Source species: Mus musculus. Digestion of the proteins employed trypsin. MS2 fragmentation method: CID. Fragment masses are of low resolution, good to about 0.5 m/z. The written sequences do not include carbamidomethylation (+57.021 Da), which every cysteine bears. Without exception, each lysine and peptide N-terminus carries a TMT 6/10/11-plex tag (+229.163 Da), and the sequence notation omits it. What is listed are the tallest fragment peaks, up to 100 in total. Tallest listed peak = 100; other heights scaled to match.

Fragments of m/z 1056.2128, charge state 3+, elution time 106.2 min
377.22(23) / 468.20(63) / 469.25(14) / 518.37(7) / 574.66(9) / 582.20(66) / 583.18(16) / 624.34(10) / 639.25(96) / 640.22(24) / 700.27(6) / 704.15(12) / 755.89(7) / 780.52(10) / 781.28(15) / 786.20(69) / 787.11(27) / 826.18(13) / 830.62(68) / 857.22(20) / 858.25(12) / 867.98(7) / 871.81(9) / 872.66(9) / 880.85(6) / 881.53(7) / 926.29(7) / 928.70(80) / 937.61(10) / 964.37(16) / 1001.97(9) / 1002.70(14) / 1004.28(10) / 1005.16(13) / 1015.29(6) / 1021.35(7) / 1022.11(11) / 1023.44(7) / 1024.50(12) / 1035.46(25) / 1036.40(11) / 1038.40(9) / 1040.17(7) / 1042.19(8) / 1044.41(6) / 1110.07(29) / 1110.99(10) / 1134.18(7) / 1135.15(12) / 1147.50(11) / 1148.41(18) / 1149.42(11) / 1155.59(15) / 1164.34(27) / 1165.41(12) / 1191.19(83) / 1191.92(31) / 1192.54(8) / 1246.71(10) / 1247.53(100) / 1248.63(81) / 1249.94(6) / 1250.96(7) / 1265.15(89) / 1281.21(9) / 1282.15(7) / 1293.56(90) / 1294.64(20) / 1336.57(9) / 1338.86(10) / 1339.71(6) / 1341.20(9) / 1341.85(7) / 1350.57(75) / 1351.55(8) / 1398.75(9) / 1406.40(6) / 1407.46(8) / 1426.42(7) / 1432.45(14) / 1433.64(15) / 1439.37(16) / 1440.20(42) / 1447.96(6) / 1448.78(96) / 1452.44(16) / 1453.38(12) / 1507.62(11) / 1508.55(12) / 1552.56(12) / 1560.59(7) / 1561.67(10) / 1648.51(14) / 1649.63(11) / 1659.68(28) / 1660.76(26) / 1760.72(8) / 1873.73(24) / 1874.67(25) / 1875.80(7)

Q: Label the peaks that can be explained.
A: b9 (1247.53), y6 (639.25), y11 (1293.56), b19^2+ (1191.19), b9 iso1 (1248.63), b15-H2O^2+ (928.70), b22^2+ (1350.57), y7 (786.20), b13^2+ (830.62), y5 (582.20), y4 (468.20), b13 (1659.68), y7 iso1 (787.11), y10 (1164.34), b13 iso1 (1660.76), b15 iso1 (1874.67), b7 (1035.46), b15 (1873.73), y6 iso1 (640.22), b1 (377.22), y11 iso1 (1294.64), y8 (857.22), b8 (1148.41), b6 (964.37), b24-H2O^2+ (1439.37), y5 iso1 (583.18), b11 iso1 (1433.64), b18^2+ (1155.59), y4 iso1 (469.25), b11 (1432.45), y13 iso1 (1508.55), y10 iso1 (1165.41), y8 iso1 (858.25), y13 (1507.62), y10-NH3 (1147.50), b8 iso1 (1149.42), b7 iso1 (1036.40), y9 (1004.28), b15^2+ (937.61), b22-H2O^2+ (1341.20), b23^2+ (1398.75), b14-H2O^2+ (871.81), b16^2+ (1001.97), b14 (1760.72), b12 (1560.59), y15^2+ (867.98), y12 (1406.40), b24^2+ (1447.96), b4 (700.27), b14^2+ (880.85)

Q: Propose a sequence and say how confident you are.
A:
1) FPPETYALVGQQVTLECFAFGNPVPR (confidence 99%)

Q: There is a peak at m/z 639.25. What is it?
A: At m/z 639.25 the ion is y6, which denotes the last 6 residues (GNPVPR), charge 1+.